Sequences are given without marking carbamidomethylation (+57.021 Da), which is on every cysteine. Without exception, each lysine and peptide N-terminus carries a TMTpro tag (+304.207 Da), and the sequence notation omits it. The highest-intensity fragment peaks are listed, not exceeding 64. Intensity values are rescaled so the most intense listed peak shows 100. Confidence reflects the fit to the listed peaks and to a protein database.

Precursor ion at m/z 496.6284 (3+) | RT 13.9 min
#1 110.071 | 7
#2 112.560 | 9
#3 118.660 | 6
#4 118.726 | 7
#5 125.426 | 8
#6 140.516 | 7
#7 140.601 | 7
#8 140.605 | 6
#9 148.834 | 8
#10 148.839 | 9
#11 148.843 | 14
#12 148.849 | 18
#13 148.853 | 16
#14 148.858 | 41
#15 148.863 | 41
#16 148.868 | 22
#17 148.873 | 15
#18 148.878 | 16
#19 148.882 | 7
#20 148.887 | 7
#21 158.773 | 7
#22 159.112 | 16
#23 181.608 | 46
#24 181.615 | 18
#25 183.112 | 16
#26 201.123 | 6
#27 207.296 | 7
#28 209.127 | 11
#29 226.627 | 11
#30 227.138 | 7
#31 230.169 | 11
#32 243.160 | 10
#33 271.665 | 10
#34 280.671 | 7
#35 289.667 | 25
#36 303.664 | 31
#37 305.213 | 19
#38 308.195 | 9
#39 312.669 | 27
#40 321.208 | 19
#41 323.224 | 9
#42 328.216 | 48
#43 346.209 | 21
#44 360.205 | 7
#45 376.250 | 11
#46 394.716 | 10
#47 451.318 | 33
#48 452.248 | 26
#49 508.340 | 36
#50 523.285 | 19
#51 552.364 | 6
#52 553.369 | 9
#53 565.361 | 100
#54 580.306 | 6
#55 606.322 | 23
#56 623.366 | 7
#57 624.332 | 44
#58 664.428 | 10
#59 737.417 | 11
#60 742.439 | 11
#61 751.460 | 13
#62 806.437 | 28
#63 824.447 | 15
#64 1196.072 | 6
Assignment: M[Oxidation]ATLSVGGK, 99%
PTMs: oxidation on M1; Theoretical neutral mass: 1486.8674 Da; Mass error: -2.7 ppm; Explained intensity: 34%; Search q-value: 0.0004; Precursor neutral mass: 1486.863 Da; Stretches of unproven order: none
Labelled peaks: 305.213 tag ion | 451.318 y1 | 452.248 b1 | 508.340 y2 | 523.285 b2 | 565.361 y3 | 606.322 b3-H2O | 624.332 b3 | 664.428 y4 | 737.417 b4 | 751.460 y5 | 806.437 b5-H2O | 824.447 b5

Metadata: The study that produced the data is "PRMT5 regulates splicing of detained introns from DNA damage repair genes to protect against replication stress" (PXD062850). The sample comes from Homo sapiens. The study asks why Merkel cell carcinoma cells are sensitive to PRMT5 inhibition. Cells were treated with a PRMT5 inhibitor for 4, 8 or 12 days and profiled by multiplexed TMT proteomics, alongside CRISPR screening and transcriptome analysis of detained intron splicing. Urea lysis, reduction and alkylation, chloroform-methanol precipitation, LysC/trypsin digestion, TMT labelling, basic pH reversed-phase fractionation (96 concatenated to 24, 12 analysed), LC-MS/MS on Orbitrap Eclipse. The sample: material: Merkel cell carcinoma cells. Proteins were digested with trypsin. Fragmentation was carried out by HCD, with Orbitrap Eclipse as the instrument.